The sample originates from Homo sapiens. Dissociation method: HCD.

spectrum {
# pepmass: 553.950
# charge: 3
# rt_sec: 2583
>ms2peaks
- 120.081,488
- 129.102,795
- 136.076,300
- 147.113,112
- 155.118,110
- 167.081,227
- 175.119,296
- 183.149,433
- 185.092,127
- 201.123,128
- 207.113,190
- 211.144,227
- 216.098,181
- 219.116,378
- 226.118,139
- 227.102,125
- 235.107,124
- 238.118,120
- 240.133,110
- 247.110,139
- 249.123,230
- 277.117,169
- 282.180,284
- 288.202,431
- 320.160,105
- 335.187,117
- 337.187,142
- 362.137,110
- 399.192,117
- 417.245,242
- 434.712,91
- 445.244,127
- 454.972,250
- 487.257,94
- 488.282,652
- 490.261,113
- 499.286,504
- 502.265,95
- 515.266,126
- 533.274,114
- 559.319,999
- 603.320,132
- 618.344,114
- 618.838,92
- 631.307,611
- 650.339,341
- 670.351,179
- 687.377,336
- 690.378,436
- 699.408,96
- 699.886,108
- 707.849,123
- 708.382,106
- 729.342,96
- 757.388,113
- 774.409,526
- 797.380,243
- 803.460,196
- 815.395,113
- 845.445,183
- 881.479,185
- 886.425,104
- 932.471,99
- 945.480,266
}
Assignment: PIAYGEPSASQAAELR
Estimated confidence: very high
Bonds covered: 14 of 15
Protein match: ADP-ribose glycohydrolase MACROD1 (MACROD1, Q9BQ69)
Order not shown by the fragments: P1-I2
What each peak is: {"y_5": 559.32, "y_4": 488.28, "b_6": 631.31, "y_7": 774.41, "a_2": 183.15, "y_2": 288.20, "y_6": 687.38, "imm. Y": 136.08, "y_1": 175.12, "b_3": 282.18, "b_8-H2O": 797.38, "y_3": 417.25, "b_2": 211.14, "internal-PS-H2O": 167.08, "internal-AY-CO": 207.11, "y_8": 845.45, "internal-SQ": 216.10, "y_6-NH3": 670.35, "b_4": 445.24, "internal-PS": 185.09, "y_10^2+": 515.27, "internal-EP": 227.10, "internal-AY": 235.11, "y_6-H2O^2+": 335.19, "y_7-NH3": 757.39, "b_8": 815.40, "b_9": 886.43, "y_9": 932.47, "b_5": 502.27}